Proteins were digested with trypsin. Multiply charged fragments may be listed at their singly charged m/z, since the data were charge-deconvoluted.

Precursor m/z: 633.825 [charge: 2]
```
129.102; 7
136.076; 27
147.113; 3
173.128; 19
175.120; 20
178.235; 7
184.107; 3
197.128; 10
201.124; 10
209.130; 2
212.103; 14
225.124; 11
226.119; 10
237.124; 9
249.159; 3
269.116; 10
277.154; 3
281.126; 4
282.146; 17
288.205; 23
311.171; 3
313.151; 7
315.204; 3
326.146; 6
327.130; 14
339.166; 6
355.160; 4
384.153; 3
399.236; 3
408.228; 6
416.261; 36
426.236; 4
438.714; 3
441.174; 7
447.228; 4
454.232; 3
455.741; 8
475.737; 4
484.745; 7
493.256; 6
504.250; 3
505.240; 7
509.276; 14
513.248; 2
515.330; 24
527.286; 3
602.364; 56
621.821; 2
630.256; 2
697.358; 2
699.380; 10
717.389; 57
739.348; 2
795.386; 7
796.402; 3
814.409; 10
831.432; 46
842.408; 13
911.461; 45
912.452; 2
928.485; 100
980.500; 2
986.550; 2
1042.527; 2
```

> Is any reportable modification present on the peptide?
Yes; cyclisation to pyroglutamate on the N-terminus.

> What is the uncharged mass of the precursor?
Mass (neutral) 1265.635 Da, computed as (m/z − 1.00728) × 2.

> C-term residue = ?
Arginine, symbol R.

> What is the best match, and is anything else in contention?
[-17.0265]-QIGGPNDSVQLR
Match confidence: almost certain
Other possibilities: none close

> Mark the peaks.
y1	175.120
int. PN-CO	184.107
a2	197.128
int. PN	212.103
b2	225.124
b3	282.146
y2	288.205
a4	311.171
int. GGPN	326.146
int. PND	327.130
b4	339.166
int. GPND	384.153
y3-NH3	399.236
y3	416.261
y8-H2O++	455.741
y9-NH3++	484.745
y9++	493.256
y4	515.330
y5	602.364
y6-H2O	699.380
y6	717.389
y7-NH3	814.409
y7	831.432
y8-NH3	911.461
y8	928.485
y10	1042.527

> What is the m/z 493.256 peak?
m/z 493.256 is labelled y9++, which refers to the last 9 residues (GPNDSVQLR), charge 2+.

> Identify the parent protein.
SFRICE_001596 (LOC118278056, A0A2H1WV58, Spodoptera frugiperda), residues 60 to 71; it is shared, with other genes numbering 1.

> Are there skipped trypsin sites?
No site was missed.